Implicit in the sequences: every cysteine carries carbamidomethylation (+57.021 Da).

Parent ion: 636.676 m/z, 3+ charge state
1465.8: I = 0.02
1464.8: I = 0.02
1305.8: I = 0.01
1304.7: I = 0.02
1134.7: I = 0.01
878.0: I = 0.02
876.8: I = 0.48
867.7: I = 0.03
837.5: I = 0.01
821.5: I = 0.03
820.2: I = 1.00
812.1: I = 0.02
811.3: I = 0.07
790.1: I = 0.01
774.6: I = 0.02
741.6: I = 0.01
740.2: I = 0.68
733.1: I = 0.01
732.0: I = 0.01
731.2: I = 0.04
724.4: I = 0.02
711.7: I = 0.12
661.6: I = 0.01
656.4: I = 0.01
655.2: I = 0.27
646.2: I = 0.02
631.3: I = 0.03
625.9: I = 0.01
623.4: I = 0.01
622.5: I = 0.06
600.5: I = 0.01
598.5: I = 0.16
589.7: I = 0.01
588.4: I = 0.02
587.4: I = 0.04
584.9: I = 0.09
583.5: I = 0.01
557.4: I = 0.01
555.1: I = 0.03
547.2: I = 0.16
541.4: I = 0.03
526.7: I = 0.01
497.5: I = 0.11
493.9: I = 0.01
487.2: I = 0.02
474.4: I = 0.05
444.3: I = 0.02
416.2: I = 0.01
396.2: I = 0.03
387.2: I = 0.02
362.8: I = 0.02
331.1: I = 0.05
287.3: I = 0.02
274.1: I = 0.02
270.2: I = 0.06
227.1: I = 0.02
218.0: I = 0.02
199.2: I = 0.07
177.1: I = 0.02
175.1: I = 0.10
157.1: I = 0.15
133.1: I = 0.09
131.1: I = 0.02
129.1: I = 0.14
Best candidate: (+43.01)-LLCGLLSDRLHISPDR
Estimated probability: 85%
Other contenders: none
Modifications: carbamylation on the N-terminus
Matched intensity: 77%
Bond coverage: 12 of 15
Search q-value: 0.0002
Protein match: Macrophage migration inhibitory factor (Mif, P34884)
Residues: 79-94
Observed mass: 1907.006 Da
Residues the ladder does not order: R9-L10, I12-S13, P14-D15
Peaks accounted for:
175.1 y1
387.2 y3
587.4 y5
724.4 y6
497.5 y8++
555.1 y9++
598.5 y10++
655.2 y11++
711.7 y12++
740.2 y13++
820.2 y14++
547.2 y14+++
876.8 y15++
584.9 y15+++
157.1 b1
270.2 b2
487.2 b4
129.1 a1
588.4 y5 iso1

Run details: Taxonomy: Mus musculus. Peptides were produced with trypsin as the protease. Acquisition details: instrument Orbitrap Fusion ETD, fragmentation HCD. Fragment masses are of low resolution, good to about 0.5 m/z.